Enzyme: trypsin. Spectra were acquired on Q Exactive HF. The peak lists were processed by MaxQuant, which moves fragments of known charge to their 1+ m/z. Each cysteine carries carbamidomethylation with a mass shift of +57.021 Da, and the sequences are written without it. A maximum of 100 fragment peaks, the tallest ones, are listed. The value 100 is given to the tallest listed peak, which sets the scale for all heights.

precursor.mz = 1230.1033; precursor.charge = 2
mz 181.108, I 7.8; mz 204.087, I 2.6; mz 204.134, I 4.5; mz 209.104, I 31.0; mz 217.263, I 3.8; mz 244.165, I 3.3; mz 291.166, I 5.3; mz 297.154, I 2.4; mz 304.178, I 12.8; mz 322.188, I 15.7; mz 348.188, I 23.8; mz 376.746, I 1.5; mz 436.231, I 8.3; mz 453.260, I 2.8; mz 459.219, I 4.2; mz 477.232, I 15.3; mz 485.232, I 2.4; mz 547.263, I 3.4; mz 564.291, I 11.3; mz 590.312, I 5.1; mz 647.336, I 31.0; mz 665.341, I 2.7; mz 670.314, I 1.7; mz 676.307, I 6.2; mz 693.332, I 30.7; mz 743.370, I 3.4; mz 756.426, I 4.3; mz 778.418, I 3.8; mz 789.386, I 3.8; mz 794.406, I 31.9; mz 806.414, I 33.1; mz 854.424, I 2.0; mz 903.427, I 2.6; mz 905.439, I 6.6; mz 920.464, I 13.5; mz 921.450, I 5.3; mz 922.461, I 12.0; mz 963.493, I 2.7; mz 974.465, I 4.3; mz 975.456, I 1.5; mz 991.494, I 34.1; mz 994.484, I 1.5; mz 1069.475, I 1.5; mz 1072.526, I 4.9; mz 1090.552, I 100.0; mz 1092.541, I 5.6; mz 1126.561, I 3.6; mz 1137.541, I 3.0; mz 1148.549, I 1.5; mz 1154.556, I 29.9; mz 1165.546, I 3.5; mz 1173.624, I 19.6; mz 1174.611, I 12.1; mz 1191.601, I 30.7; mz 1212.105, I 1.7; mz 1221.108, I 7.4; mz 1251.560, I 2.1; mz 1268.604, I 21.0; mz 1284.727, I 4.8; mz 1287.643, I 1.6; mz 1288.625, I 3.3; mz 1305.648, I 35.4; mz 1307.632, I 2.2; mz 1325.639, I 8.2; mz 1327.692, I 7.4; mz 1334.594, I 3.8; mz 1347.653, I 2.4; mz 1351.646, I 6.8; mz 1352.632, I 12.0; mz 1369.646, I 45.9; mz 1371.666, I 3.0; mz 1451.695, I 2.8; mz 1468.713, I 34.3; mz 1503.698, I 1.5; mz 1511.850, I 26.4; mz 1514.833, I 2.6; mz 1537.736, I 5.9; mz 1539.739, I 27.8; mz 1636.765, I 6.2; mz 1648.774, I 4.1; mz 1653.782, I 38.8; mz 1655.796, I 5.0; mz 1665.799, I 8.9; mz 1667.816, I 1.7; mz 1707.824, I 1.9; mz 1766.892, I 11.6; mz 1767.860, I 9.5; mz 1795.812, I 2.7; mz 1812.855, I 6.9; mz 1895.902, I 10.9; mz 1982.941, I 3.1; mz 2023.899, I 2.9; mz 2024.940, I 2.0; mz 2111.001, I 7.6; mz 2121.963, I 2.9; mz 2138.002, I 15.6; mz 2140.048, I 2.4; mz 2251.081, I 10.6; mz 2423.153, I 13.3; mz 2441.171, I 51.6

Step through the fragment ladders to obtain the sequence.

From precursor m/z 1230.1033 and charge 2+, the neutral mass comes to 2458.192 Da.

Here is the y series, read from the C-terminus and starting from water plus a proton (19.018):
y2 204.134: +185.116 = a gap consistent with G + K
y3 291.166: +87.032 = S
y4 348.188: +57.022 = G
y5 477.232: +129.044 = E
y6 590.312: +113.080 = L/I
y7 647.336: +57.024 = G
y8 794.406: +147.070 = F
y9 922.461: +128.055 = Q
y11 1090.552: +168.091 = a gap consistent with A + P
y12 1191.601: +101.049 = T
y13 1305.648: +114.047 = N
y14 1468.713: +163.065 = Y
y15 1539.739: +71.026 = A
y16 1653.782: +114.043 = N
y18 1895.902: +242.120 = a gap consistent with E + L/I, or K + N, or N + Q
y20 2138.002: +242.100 = a gap consistent with N + Q
y21 2251.081: +113.079 = L/I
Interval from the last y ion to the full peptide (MH+): 208.12 = a gap of unknown composition

b ladder, read from the N-terminal end, beginning with a proton (1.007):
b2 209.104: +208.097 = a gap consistent with A + H
b3 322.188: +113.084 = L/I
b4 436.231: +114.043 = N
b5 564.291: +128.060 = Q
b6 693.332: +129.041 = E
b7 806.414: +113.082 = L/I
b8 920.464: +114.050 = N
b9 991.494: +71.030 = A
b10 1154.556: +163.062 = Y
b11 1268.604: +114.048 = N
b12 1369.646: +101.042 = T
b14 1537.736: +168.090 = a gap consistent with A + P
b15 1665.799: +128.063 = Q
b16 1812.855: +147.056 = F

What the steps support is <208.097>LNQELNAYNT<168.090>QFGLEGS<185.116>; they leave the rest open. L = Leu or Ile.

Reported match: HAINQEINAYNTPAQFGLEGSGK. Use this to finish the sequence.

HA weighs 208.096, for the gap of 208.097.
PA weighs 168.090, for the gap of 168.090.
GK weighs 185.116, for the gap of 185.116.
Whole peptide: calculated 2458.188 Da, measured 2458.192.

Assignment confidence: 98%
Fragment assignments:
mz,ion
181.11,a(2)
204.13,y(2)
209.10,b(2)
291.17,y(3)
297.15,internal-PAQ
304.18,b(3)-H2O
322.19,b(3)
348.19,y(4)
436.23,b(4)
459.22,y(5)-H2O
477.23,y(5)
485.23,internal-INQE
547.26,b(5)-NH3
564.29,b(5)
590.31,y(6)
647.34,y(7)
665.34,a(6)
676.31,b(6)-NH3
693.33,b(6)
778.42,a(7)
789.39,b(7)-NH3
794.41,y(8)
806.41,b(7)
903.43,b(8)-NH3
905.44,y(9)-NH3
920.46,b(8)
922.46,y(9)
974.47,b(9)-NH3
991.49,b(9)
1072.53,y(11)-H2O
1090.55,y(11)
1126.56,a(10)
1137.54,b(10)-NH3
1148.55,b(22)-NH3^2+
1154.56,b(10)
1191.60,y(12)
1221.11,p-H2O^2+
1251.56,b(11)-NH3
1268.60,b(11)
1287.64,y(13)-H2O
1288.63,y(13)-NH3
1305.65,y(13)
1351.65,b(12)-H2O
1352.63,b(12)-NH3
1369.65,b(12)
1451.70,y(14)-NH3
1468.71,y(14)
1537.74,b(14)
1539.74,y(15)
1636.77,y(16)-NH3
1648.77,b(15)-NH3
1653.78,y(16)
1665.80,b(15)
1766.89,y(17)
1795.81,b(16)-NH3
1812.86,b(16)
1895.90,y(18)
2138.00,y(20)
2251.08,y(21)